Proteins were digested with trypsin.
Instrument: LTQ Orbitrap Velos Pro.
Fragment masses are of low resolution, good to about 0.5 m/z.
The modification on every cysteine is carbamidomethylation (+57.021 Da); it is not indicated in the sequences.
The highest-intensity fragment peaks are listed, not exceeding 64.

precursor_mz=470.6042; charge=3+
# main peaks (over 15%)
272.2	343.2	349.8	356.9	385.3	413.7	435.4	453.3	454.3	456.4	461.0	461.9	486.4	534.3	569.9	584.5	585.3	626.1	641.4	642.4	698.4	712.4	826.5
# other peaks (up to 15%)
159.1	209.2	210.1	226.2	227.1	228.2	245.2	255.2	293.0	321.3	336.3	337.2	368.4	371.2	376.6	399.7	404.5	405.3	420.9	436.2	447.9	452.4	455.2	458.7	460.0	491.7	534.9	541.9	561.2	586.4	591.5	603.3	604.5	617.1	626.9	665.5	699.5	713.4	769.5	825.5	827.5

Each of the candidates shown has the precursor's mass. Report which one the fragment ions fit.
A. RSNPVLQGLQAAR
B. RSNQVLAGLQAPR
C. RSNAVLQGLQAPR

RSNQVLAGLQAPR, labeled B.

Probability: 99%
Peak annotations:
  226.2 b2-H2O+
  227.1 b2-NH3+
  255.2 y2-NH3+
  272.2 y2+
  293.0 y5++ or b5++
  321.3 y6++
  343.2 y3+
  349.8 b6++
  356.9 y7++
  385.3 b7++
  413.7 b8++ or y8++
  453.3 y4-H2O+
  486.4 b4+
  534.3 b10++
  569.9 b11++
  584.5 y5+
  585.3 b5+
  586.4 b5+ isotope
  641.4 y6+
  642.4 y6+ isotope
  698.4 b6+
  699.5 b6+ isotope
  712.4 y7+
  713.4 y7+ isotope
  769.5 b7+
  825.5 y8+
  826.5 b8+
  827.5 b8+ isotope